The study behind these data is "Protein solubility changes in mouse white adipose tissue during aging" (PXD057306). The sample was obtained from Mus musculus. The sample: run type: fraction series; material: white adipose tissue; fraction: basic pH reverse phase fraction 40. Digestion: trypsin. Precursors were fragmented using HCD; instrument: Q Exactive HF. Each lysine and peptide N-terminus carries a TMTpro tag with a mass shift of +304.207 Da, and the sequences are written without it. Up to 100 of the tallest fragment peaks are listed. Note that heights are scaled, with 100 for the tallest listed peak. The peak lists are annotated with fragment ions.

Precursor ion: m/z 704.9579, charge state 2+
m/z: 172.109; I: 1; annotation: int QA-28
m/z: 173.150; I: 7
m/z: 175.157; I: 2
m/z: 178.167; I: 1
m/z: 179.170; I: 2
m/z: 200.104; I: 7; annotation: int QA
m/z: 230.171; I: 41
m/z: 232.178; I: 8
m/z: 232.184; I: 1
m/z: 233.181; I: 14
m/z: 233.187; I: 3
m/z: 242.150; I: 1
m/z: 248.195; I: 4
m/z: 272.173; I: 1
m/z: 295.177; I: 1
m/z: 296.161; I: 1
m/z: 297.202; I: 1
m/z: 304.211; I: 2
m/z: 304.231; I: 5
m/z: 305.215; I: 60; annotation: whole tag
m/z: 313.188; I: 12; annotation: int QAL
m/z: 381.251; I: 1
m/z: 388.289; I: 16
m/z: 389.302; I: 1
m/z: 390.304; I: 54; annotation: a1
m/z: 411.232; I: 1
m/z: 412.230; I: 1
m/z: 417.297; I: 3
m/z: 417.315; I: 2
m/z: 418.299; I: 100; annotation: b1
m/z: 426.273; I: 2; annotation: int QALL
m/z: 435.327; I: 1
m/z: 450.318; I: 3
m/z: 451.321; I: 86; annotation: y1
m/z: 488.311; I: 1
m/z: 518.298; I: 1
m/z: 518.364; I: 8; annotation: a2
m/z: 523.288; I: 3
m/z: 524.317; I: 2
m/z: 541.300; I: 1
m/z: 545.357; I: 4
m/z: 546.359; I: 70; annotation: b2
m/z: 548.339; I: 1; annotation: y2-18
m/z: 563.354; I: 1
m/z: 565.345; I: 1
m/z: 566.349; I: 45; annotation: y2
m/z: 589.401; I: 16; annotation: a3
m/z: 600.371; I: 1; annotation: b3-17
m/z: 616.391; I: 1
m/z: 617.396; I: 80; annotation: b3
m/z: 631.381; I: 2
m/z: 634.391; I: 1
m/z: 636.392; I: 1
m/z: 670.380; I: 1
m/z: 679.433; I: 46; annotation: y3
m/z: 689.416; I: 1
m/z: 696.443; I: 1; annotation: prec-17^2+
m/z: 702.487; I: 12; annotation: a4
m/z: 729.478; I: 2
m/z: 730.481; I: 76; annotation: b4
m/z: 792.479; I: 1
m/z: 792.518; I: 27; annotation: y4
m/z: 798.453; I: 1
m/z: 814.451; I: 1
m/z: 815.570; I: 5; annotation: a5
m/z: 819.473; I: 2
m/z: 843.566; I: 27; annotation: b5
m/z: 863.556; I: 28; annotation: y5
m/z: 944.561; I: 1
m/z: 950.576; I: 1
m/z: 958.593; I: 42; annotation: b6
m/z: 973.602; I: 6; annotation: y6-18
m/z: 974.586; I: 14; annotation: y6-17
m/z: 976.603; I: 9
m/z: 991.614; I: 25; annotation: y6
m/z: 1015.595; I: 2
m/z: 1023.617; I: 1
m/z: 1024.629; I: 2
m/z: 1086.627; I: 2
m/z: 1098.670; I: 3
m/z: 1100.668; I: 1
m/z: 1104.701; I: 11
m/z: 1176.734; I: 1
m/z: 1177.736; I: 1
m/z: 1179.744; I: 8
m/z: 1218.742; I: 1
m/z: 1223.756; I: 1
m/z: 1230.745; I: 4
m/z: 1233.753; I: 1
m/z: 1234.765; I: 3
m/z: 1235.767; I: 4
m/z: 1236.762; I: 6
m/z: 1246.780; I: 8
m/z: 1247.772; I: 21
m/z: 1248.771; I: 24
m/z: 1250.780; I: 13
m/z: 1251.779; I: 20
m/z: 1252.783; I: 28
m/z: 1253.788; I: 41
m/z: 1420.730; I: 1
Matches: {"IQALLDK": "99%"}
Monoisotopic mass: 1407.8946 Da; Cleavages seen: 6 of 6; Observed mass: 1407.901 Da; Order not shown by the fragments: none